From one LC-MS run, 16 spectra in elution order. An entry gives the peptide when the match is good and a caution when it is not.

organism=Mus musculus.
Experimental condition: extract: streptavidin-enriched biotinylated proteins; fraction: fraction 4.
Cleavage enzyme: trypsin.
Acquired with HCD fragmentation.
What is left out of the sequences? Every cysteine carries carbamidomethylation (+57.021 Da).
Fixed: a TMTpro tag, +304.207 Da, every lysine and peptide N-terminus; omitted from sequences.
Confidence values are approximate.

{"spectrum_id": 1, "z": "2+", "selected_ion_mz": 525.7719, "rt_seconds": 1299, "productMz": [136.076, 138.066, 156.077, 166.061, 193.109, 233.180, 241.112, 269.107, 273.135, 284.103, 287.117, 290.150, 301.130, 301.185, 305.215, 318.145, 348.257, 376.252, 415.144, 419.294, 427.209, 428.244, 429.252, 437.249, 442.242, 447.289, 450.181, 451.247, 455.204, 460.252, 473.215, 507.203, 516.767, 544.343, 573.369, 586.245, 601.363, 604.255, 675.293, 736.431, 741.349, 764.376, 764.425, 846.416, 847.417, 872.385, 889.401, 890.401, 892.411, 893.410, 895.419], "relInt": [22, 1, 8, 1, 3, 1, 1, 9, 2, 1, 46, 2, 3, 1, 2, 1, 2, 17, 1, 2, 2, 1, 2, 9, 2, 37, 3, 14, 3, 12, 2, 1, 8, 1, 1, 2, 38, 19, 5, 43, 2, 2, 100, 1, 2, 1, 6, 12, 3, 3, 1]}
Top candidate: AAPGYHM
Probability: 0.99
Elemental formula: C41[13C]7H72N10[15N]2O12S
Bond coverage: 6 of 6
Annotated peaks:
Y immonium 136.076
y2-H2O 269.107
internal-YH-CO 273.135
y2 287.117
internal-YH 301.130
whole tag 305.215
internal-PGY 318.145
a1 348.257
b1 376.252
a2 419.294
b6-H2O^2+ 442.242
b2 447.289
y3 450.181
b6^2+ 451.247
internal-PGYH 455.204
y4 507.203
precursor-H2O^2+ 516.767
b3 544.343
a4 573.369
b4 601.363
y5 604.255
y6 675.293
a5 736.431
b5 764.425

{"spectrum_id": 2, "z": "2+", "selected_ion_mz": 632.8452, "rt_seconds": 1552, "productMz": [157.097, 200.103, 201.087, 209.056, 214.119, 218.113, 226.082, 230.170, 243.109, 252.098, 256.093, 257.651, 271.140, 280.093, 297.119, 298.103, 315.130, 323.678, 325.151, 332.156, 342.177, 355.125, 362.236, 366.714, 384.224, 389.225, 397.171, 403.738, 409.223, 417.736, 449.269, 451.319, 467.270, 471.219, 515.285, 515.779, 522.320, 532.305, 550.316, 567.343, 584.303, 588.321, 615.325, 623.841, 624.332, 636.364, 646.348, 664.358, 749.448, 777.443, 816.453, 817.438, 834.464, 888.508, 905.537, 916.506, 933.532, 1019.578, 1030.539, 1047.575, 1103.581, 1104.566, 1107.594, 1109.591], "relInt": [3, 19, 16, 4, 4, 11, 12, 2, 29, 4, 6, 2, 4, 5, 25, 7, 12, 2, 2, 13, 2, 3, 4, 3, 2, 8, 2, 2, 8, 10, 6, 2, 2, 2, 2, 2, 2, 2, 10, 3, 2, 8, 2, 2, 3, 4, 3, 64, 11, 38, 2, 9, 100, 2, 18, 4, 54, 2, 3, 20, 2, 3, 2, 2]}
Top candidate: GSTNLGVNQA
Probability: 0.99
Elemental formula: C46[13C]7H90N14[15N]2O19
Bond coverage: 8 of 9
Taxon: Mus musculus
Annotated peaks:
internal-GV 157.097
y2-H2O 200.103
y2-NH3 201.087
internal-VN 214.119
y2 218.113
internal-NQ 243.109
internal-GVN 271.140
y3-NH3 315.130
y3 332.156
internal-VNQ 342.177
b1 362.236
internal-NLGV 384.224
b2 449.269
y5-NH3 471.219
a3 522.320
b3-H2O 532.305
b3 550.316
y6-NH3 584.303
precursor-H2O^2+ 623.841
precursor-NH3^2+ 624.332
a4 636.364
b4-H2O 646.348
b4 664.358
a5 749.448
b5 777.443
b6-H2O 816.453
b6-NH3 817.438
b6 834.464
a7 905.537
b7-NH3 916.506
b7 933.532
a8 1019.578
b8-NH3 1030.539
b8 1047.575

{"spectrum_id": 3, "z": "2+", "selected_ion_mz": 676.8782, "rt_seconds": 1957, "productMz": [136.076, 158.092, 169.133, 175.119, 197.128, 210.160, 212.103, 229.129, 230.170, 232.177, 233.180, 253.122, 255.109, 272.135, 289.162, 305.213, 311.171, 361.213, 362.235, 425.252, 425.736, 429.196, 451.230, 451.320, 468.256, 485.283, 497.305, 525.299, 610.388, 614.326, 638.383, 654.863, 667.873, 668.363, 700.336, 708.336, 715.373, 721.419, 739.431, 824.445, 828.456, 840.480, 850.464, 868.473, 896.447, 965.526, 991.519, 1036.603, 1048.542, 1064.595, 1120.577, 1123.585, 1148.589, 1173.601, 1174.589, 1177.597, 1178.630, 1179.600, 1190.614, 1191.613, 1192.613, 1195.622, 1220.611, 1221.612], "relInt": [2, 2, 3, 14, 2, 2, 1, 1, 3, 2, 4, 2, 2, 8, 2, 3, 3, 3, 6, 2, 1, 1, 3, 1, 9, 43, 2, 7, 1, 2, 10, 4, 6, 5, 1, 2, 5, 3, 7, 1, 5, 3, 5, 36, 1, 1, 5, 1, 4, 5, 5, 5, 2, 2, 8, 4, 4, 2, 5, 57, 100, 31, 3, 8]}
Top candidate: GYLTEPVNR
Probability: 0.99
Elemental formula: C54[13C]7H98N14[15N]2O18
Bond coverage: 8 of 8
Taxon: Mus musculus
Annotated peaks:
Y immonium 136.076
y1-NH3 158.092
internal-PV-CO 169.133
y1 175.119
internal-PV 197.128
y2-NH3 272.135
y2 289.162
whole tag 305.213
internal-PVN 311.171
b1 362.235
y4-NH3 468.256
y4 485.283
a2 497.305
b2 525.299
a3 610.388
y5 614.326
b3 638.383
precursor-H2O^2+ 667.873
precursor-NH3^2+ 668.363
y6 715.373
b4-H2O 721.419
b4 739.431
y7 828.456
a5 840.480
b5-H2O 850.464
b5 868.473
b6 965.526
y8 991.519
a7 1036.603
b7 1064.595
b8 1178.630

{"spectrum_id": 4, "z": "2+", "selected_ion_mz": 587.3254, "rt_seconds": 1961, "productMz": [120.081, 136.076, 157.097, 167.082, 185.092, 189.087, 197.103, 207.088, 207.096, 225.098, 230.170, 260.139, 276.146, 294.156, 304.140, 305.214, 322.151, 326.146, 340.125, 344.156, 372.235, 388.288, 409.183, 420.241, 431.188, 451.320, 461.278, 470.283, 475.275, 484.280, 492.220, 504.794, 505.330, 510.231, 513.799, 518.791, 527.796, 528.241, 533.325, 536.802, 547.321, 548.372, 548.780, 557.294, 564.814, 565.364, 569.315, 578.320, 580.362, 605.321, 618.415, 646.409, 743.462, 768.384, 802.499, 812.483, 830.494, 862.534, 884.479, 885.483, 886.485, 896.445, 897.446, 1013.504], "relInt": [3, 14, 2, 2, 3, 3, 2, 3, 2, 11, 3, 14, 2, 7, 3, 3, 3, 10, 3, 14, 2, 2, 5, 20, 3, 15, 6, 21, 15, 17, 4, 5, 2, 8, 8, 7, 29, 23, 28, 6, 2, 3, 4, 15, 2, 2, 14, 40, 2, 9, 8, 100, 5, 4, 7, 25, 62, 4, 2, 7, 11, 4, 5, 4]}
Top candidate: DLLPSHST
Probability: 0.99
Elemental formula: C45[13C]7H85N11[15N]2O17
Bond coverage: 7 of 7
Taxon: Mus musculus
Annotated peaks:
internal-PS-CO 157.097
internal-PS-H2O 167.082
internal-PS 185.092
y2-H2O 189.087
internal-SH-CO 197.103
internal-SH-H2O 207.088
y2 207.096
internal-SH 225.098
internal-PSH-H2O 304.140
whole tag 305.214
internal-PSH 322.151
y3-H2O 326.146
y3 344.156
internal-PSHS 409.183
b1 420.241
y4 431.188
b6-H2O^2+ 475.275
b6^2+ 484.280
a2 505.330
y5-H2O 510.231
b7-H2O^2+ 518.791
b7^2+ 527.796
y5 528.241
b2 533.325
precursor-H2O^2+ 578.320
a3 618.415
b3 646.409
b4 743.462
a5 802.499
b5-H2O 812.483
b5 830.494

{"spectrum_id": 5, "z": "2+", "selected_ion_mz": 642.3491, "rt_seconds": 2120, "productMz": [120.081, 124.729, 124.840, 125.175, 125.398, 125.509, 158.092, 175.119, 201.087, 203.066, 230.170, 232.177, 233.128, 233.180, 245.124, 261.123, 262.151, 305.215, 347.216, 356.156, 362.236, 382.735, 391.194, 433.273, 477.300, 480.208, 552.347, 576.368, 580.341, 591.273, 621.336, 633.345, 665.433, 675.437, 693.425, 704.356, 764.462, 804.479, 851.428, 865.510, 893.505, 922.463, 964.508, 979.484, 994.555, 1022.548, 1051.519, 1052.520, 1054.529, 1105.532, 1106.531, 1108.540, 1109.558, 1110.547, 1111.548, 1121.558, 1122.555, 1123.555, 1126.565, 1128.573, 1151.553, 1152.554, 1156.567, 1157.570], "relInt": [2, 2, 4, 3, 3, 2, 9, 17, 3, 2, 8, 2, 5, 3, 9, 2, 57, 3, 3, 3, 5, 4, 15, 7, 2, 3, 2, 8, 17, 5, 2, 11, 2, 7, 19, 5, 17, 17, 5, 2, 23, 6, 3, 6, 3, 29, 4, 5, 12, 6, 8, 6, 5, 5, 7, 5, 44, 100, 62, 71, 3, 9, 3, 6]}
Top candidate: GAFLAEESR
Probability: 0.99
Elemental formula: C50[13C]7H91N13[15N]2O18
Bond coverage: 8 of 8
Taxon: Mus musculus
Annotated peaks:
F immonium 120.081
y1-NH3 158.092
y1 175.119
y2-NH3 245.124
y2 262.151
whole tag 305.215
b1 362.236
y3 391.194
b2 433.273
a3 552.347
b3 580.341
y5 591.273
precursor-H2O^2+ 633.345
a4 665.433
b4 693.425
y6 704.356
b5 764.462
y7 851.428
a6 865.510
b6 893.505
y8 922.463
a7 994.555
b7 1022.548

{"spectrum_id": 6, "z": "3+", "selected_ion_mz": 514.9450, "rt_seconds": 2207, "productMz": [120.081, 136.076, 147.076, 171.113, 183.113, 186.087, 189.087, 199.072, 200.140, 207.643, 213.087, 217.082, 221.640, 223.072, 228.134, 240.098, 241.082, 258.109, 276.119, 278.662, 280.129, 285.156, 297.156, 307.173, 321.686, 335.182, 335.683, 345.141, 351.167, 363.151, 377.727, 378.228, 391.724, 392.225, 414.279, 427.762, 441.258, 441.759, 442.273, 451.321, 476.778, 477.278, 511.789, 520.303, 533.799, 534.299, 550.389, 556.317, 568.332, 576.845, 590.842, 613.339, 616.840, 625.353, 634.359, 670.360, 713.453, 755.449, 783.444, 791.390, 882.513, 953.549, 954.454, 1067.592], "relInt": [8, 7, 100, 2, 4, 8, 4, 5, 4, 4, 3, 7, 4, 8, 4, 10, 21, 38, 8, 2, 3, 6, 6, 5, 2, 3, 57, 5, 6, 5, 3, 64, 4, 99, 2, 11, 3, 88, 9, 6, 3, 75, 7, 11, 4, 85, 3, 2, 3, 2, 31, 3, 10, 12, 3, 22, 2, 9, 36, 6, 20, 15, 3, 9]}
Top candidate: HGGGGIVANLSEQ
Probability: 0.99
Elemental formula: C59[13C]7H108N18[15N]2O22
Bond coverage: 11 of 12
Taxon: Mus musculus
Annotated peaks:
y1 147.076
internal-GI 171.113
internal-AN 186.087
internal-SE-CO 189.087
internal-SE-H2O 199.072
internal-NL-CO 200.140
internal-SE 217.082
b1^2+ 221.640
internal-NL 228.134
y2-H2O 258.109
y2 276.119
b3^2+ 278.662
internal-VAN 285.156
b4^2+ 307.173
b5^2+ 335.683
y3-H2O 345.141
y3 363.151
b6^2+ 392.225
a1 414.279
b7^2+ 441.759
b1 442.273
b8^2+ 477.278
b9^2+ 534.299
b3 556.317
b10^2+ 590.842
b4 613.339
b11-H2O^2+ 625.353
b11^2+ 634.359
b5 670.360
a6 755.449
b6 783.444
b7 882.513
b8 953.549
b9 1067.592

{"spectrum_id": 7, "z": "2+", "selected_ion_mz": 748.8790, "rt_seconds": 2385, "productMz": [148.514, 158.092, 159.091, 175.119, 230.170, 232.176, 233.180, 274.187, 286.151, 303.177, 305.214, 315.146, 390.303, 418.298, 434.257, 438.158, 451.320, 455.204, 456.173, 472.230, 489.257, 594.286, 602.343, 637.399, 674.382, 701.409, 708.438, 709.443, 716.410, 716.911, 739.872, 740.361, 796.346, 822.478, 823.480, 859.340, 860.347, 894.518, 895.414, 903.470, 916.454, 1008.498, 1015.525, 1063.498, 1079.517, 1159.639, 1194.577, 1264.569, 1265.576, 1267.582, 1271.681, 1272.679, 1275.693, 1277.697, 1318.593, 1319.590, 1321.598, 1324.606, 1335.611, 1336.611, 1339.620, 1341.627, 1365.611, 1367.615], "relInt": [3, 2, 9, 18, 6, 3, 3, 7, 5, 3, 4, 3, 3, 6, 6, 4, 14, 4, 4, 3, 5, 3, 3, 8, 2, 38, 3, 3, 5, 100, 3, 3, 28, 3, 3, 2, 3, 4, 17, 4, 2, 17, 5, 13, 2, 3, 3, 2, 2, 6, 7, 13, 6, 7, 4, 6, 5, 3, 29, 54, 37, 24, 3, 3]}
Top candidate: ECSDVIWQR
Probability: 0.99
Elemental formula: C58[13C]7H102N16[15N]2O20S
Bond coverage: 7 of 8
Taxon: Mus musculus
Annotated peaks:
y1-NH3 158.092
W immonium 159.091
y1 175.119
y2-NH3 286.151
y2 303.177
whole tag 305.214
b1 434.257
y3-NH3 472.230
y3 489.257
b2 594.286
y4 602.343
y5 701.409
precursor-H2O^2+ 739.872
precursor-NH3^2+ 740.361
b4 796.346
b5 895.414
y7 903.470
b6 1008.498
y8 1063.498
b7 1194.577

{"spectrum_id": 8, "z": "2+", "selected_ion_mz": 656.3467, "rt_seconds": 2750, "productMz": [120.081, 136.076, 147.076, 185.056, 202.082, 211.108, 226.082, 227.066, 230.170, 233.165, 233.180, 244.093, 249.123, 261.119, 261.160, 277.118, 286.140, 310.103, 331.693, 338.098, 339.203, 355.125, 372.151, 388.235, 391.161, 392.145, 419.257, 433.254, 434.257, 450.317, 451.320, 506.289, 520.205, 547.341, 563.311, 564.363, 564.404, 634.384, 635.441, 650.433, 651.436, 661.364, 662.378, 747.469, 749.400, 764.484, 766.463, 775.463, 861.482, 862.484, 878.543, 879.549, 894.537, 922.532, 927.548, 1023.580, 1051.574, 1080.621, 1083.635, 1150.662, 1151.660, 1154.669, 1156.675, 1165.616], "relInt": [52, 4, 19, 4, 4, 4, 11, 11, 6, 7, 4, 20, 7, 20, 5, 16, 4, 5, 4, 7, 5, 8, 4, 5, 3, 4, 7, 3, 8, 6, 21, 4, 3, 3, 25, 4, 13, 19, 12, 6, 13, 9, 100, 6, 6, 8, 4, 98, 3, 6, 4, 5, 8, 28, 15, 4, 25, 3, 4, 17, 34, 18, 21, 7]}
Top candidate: NSGVLFENQ
Probability: 0.99
Elemental formula: C51[13C]7H91N13[15N]2O19
Bond coverage: 8 of 8
Taxon: Mus musculus
Annotated peaks:
F immonium 120.081
y1 147.076
internal-LF-CO 233.165
y2-NH3 244.093
internal-FE-CO 249.123
y2 261.119
internal-LF 261.160
internal-FE 277.118
y3-H2O 372.151
internal-FEN 391.161
b1 419.257
b2 506.289
y4-NH3 520.205
b3 563.311
a4 634.384
b4 662.378
a5 747.469
b5 775.463
a6 894.537
b6 922.532
a7 1023.580
b7 1051.574
b8 1165.616

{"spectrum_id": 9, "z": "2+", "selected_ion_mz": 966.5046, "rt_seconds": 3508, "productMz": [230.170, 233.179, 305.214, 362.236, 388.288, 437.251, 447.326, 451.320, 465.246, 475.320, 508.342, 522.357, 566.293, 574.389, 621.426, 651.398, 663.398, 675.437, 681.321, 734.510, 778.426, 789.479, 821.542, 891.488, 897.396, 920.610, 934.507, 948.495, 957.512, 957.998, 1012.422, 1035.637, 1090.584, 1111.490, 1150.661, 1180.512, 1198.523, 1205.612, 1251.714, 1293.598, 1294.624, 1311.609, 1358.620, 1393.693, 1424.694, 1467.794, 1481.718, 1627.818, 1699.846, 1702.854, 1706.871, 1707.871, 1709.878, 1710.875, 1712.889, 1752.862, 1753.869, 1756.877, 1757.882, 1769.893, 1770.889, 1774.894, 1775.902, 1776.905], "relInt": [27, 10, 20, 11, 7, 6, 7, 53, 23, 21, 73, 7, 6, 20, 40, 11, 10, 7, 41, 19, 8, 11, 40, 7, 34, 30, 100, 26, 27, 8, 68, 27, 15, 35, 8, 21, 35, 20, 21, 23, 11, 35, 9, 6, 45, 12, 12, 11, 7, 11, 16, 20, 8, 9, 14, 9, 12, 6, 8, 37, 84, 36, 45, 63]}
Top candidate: CTDTDDVSLLGK
Probability: 0.90
Elemental formula: C69[13C]14H140N16[15N]4O29S
Bond coverage: 11 of 11
Taxon: Mus musculus
Annotated peaks:
whole tag 305.214
a1 437.251
y1 451.320
b1 465.246
y2 508.342
b2 566.293
y3 621.426
b3 681.321
y4 734.510
y5 821.542
b5 897.396
y6 920.610
precursor-H2O^2+ 957.512
precursor-NH3^2+ 957.998
b6 1012.422
y7 1035.637
b7 1111.490
y8 1150.661
b8-H2O 1180.512
b8 1198.523
y9 1251.714
b9-H2O 1293.598
b9 1311.609
b10 1424.694
y11 1467.794
b11 1481.718

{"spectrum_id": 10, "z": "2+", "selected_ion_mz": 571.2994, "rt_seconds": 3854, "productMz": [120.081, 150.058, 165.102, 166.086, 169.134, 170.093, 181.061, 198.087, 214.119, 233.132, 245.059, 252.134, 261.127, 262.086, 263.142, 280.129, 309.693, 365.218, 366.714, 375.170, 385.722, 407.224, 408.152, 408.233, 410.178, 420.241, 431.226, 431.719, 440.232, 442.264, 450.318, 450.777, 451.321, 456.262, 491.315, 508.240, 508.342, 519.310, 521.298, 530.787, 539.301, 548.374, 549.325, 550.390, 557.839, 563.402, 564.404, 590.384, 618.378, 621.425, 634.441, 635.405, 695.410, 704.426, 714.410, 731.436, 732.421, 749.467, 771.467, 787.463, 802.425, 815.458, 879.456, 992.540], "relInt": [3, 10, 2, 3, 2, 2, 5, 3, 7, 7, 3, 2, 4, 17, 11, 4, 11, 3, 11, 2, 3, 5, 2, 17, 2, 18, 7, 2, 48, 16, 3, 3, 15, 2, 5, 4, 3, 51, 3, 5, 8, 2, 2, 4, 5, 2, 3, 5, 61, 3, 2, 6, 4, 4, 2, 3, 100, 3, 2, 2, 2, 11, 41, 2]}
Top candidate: DVVNM(+15.99)LM
Probability: 0.99
Elemental formula: C42[13C]7H85N9[15N]2O15S2
Bond coverage: 6 of 6
Taxon: Mus musculus
Annotated peaks:
y1 150.058
internal-VN 214.119
internal-M(+15.99)L-CO 233.132
internal-M(+15.99)L 261.127
internal-NM(+15.99) 262.086
y2 263.142
internal-NM(+15.99)L 375.170
y3 410.178
b1 420.241
a2 491.315
b2 519.310
precursor-CH4SO^2+ 539.301
a3 590.384
b3 618.378
a4 704.426
b4-H2O 714.410
b4 732.421
b5-CH4SO 815.458
b5 879.456
b6 992.540

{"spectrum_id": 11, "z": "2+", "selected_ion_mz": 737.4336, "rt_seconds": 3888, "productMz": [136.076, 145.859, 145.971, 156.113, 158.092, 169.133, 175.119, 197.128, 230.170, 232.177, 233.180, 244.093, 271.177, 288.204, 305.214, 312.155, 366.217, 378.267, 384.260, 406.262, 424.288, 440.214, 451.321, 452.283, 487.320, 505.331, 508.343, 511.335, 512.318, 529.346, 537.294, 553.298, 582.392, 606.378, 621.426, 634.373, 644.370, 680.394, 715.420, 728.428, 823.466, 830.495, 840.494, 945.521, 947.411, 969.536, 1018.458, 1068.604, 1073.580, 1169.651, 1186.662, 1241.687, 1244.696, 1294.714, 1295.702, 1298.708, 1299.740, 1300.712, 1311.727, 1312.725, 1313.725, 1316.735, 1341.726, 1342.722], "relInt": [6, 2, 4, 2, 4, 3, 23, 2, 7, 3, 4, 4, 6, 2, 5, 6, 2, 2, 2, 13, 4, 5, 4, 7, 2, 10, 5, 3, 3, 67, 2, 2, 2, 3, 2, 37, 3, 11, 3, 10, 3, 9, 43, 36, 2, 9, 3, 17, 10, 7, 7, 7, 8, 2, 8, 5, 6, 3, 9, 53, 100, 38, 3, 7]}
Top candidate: TVEPVDQLLR
Probability: 0.99
Elemental formula: C59[13C]7H113N15[15N]2O20
Bond coverage: 8 of 9
Taxon: Mus musculus
Annotated peaks:
y1-NH3 158.092
internal-PV-CO 169.133
y1 175.119
internal-PV 197.128
internal-DQ 244.093
y2-NH3 271.177
y2 288.204
whole tag 305.214
internal-PVD 312.155
a1 378.267
y3-NH3 384.260
b1 406.262
internal-PVDQ 440.214
b2-H2O 487.320
b2 505.331
y4-H2O 511.335
y4-NH3 512.318
y4 529.346
internal-PVDQL 553.298
a3 606.378
b3 634.373
y5 644.370
precursor-H2O^2+ 728.428
y7-NH3 823.466
b5 830.495
y7 840.494
b6 945.521
y8 969.536
y9 1068.604
b7 1073.580
b8 1186.662
b9 1299.740

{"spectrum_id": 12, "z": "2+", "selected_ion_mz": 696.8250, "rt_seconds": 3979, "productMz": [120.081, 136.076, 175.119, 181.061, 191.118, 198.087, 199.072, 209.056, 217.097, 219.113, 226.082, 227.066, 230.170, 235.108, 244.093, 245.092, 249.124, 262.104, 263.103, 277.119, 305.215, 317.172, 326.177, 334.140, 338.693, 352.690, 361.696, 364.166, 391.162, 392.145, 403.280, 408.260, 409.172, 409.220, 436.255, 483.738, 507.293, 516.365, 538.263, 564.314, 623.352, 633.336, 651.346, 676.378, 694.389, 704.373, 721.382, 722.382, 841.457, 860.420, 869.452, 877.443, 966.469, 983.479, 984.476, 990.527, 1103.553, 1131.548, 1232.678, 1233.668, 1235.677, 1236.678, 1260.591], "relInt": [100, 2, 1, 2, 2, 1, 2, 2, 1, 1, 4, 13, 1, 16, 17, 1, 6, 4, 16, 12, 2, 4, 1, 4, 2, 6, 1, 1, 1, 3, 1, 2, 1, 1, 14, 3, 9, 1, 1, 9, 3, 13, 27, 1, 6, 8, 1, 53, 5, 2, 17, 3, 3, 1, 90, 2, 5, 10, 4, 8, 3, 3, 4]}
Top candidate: MAGSAFDFEN
Probability: 0.99
Elemental formula: C55[13C]7H90N12[15N]2O20S
Bond coverage: 9 of 9
Taxon: Mus musculus
Annotated peaks:
F immonium 120.081
internal-AF-CO 191.118
internal-AF 219.113
internal-FD-CO 235.108
y2-H2O 244.093
internal-FE-CO 249.124
y2 262.104
internal-FD 263.103
internal-FE 277.119
whole tag 305.215
internal-AFD 334.140
y3-H2O 391.162
y3-NH3 392.145
a1 408.260
y3 409.172
b1 436.255
b2 507.293
b3 564.314
a4 623.352
b4-H2O 633.336
b4 651.346
a5 694.389
b5-H2O 704.373
b5 722.382
a6 841.457
b6 869.452
b7-H2O 966.469
b7 984.476
a8 1103.553
b8 1131.548
b9 1260.591

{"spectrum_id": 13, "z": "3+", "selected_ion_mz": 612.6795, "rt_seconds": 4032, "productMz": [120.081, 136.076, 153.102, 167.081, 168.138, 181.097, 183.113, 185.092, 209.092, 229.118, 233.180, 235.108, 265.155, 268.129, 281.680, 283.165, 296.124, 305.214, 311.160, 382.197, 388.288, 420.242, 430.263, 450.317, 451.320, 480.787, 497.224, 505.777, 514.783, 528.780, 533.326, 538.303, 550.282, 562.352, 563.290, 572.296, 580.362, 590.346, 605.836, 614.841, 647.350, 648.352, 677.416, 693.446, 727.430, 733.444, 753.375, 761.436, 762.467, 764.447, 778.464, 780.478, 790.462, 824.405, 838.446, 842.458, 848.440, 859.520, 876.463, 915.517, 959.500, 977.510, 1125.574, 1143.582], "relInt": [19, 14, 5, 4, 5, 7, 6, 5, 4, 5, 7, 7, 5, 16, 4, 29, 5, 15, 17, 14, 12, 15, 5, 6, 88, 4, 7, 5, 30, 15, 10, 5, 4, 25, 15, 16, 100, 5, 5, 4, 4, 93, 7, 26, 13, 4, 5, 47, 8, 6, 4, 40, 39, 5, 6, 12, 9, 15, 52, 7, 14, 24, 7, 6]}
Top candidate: DLDLDTPS(-18.01)IEK
Probability: 0.60
Alternatives: something else 0.40
Annotated peaks:
internal-PS(-18.01) 167.081
internal-S(-18.01)I 183.113
internal-LD 229.118
internal-TPS(-18.01) 268.129
y2-H2O^2+ 281.680
whole tag 305.214
b1 420.242
y5^2+ 430.263
y1 451.320
y6^2+ 480.787
b2 533.326
y7^2+ 538.303
y2-H2O 562.352
y2 580.362
b3 648.352
y3 693.446
a4 733.444
b4 761.436
y4 762.467
y5 859.520
b5 876.463
b6-H2O 959.500
b6 977.510
b8-H2O 1125.574
b8 1143.582

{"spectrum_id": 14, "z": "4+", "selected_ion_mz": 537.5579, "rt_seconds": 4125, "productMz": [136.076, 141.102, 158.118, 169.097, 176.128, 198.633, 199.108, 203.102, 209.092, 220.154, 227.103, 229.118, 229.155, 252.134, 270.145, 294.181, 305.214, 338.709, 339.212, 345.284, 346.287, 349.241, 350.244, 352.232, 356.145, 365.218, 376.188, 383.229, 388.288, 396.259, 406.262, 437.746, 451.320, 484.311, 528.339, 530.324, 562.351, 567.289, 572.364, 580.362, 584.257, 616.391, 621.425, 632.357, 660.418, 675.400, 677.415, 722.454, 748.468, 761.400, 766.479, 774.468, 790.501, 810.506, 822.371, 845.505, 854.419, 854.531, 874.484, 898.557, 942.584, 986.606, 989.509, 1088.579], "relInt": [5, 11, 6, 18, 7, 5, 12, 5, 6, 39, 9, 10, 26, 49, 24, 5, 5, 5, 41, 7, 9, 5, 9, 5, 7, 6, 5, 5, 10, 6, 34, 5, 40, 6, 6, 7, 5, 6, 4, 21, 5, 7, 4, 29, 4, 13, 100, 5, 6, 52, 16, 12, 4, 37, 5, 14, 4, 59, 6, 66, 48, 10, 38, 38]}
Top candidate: TPEEIDVPATIPEK
Probability: 0.99
Elemental formula: C84[13C]14H161N17[15N]4O31
Bond coverage: 10 of 13
Taxon: Mus musculus
Annotated peaks:
internal-PAT-H2O 252.134
internal-PAT 270.145
whole tag 305.214
y3^2+ 339.212
internal-PEE 356.145
internal-PATI 383.229
b1 406.262
y1 451.320
y7^2+ 530.324
y2-H2O 562.351
y2 580.362
internal-PEEID 584.257
b3 632.357
y3 677.415
b4 761.400
y4 790.501
b5 874.484
b6 989.509
b7 1088.579

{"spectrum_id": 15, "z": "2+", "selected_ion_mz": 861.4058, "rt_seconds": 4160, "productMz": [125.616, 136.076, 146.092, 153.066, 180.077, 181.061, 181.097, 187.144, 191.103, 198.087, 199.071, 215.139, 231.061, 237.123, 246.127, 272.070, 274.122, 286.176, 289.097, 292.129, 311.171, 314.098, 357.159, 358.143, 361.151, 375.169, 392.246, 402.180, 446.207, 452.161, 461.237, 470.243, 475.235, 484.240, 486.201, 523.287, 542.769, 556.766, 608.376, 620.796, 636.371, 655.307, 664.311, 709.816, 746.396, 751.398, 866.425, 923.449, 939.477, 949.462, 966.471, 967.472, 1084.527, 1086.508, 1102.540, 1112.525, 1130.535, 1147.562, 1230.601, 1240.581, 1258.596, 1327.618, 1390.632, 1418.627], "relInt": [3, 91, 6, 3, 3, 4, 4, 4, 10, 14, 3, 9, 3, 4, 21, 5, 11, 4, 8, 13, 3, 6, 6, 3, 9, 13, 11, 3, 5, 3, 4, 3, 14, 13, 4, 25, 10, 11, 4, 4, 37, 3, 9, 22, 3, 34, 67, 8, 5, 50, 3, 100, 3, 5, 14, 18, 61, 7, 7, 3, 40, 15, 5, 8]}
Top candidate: SMIDDTYQCLTA
Probability: 0.99
Elemental formula: C66[13C]7H117N15[15N]2O26S2
Bond coverage: 10 of 11
Taxon: Mus musculus
Annotated peaks:
Y immonium 136.076
internal-LT-CO 187.144
y2 191.103
internal-LT 215.139
internal-DD 231.061
internal-CL-CO 246.127
internal-CL 274.122
y3-H2O 286.176
internal-QC 289.097
internal-YQ 292.129
internal-CLT-H2O 357.159
internal-CLT 375.169
b1 392.246
internal-QCL 402.180
y4-H2O 446.207
internal-YQC 452.161
b2 523.287
a3 608.376
b3 636.371
b4 751.398
b5 866.425
a6 939.477
b6-H2O 949.462
b6 967.472
a7 1102.540
b7-H2O 1112.525
b7 1130.535
a8 1230.601
b8-H2O 1240.581
b8 1258.596
a9 1390.632
b9 1418.627

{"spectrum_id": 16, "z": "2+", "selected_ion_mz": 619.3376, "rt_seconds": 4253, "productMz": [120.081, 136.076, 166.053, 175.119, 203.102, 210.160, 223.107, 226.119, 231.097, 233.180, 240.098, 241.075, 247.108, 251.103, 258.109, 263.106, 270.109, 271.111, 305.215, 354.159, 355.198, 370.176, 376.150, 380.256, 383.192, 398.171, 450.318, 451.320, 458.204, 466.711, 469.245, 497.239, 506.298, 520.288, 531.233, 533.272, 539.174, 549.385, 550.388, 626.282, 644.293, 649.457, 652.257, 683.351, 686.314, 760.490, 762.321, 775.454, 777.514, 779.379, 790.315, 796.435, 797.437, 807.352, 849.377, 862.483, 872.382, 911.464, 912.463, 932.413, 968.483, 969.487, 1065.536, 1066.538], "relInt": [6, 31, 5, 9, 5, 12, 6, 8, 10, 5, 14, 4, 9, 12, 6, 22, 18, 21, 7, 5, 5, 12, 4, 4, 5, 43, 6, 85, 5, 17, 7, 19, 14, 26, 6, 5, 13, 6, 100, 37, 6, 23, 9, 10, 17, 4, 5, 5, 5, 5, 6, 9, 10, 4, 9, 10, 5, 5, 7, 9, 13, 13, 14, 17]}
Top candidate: ELLDSLPM(+15.99)
Probability: 0.40
Alternatives: something else 0.60
Annotated peaks:
y1 166.053
y2 263.106
whole tag 305.215
b4 775.454
b5 862.483